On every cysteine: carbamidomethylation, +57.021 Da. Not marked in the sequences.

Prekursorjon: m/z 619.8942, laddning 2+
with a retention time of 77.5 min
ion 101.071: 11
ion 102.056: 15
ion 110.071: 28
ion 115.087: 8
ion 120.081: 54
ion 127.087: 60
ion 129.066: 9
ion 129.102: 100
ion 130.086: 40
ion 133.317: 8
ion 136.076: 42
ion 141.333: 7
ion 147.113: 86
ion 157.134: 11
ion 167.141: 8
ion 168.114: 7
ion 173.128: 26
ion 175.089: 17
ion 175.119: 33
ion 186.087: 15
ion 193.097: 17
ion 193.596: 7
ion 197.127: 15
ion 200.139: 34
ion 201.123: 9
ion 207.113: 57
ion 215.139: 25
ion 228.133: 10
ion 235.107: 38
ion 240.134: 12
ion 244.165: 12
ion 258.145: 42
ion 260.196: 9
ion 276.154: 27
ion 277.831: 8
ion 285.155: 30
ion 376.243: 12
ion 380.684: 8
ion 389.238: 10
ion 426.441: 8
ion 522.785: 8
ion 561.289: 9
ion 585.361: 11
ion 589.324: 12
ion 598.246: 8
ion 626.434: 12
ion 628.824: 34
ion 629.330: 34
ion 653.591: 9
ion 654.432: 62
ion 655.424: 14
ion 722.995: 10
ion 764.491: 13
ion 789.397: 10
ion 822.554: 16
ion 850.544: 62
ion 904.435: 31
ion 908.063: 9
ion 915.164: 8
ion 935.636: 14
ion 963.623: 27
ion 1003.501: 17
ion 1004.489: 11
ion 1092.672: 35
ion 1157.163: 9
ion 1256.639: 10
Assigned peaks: 102.056 imm E; 129.102 y1-H2O; 130.086 y1-NH3; 147.113 y1; 258.145 y2-H2O; 276.154 y2; 376.243 b7 2+; 389.238 y3; 585.361 y5; 626.434 a6; 654.432 b6; 822.554 a8; 850.544 b8; 935.636 a9; 963.623 b9; 1092.672 b10
Peptide candidates:
- RLGTLLPVIEK [0.99]
Modifications: none
Calculated monoisotopic mass: 1237.7758 Da
Error: -1.6 ppm
Share of listed intensity explained: 39%
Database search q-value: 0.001
Observed mass: 1237.774 Da

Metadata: The sample was obtained from Mus musculus. Endogenous KAT6B was tagged at its N-terminus with FLAG-HA by CRISPR editing in mouse E14 embryonic stem cells, and KAT6B with its associated proteins was purified from nuclear extract by anti-FLAG affinity purification to identify interaction partners. Three replicate purifications were analysed. Sample conditions: strain: E14 embryonic stem cells; material: nuclear extract; genotype: endogenous N-terminal FLAG-HA-tagged Kat6b; treatment: FLAG affinity purification, bait KAT6B; extract: anti-FLAG pull-down eluate, in-gel trypsin digest. The digest was prepared with trypsin. For these measurements the instrument was Orbitrap Fusion Lumos and fragmentation was done by HCD.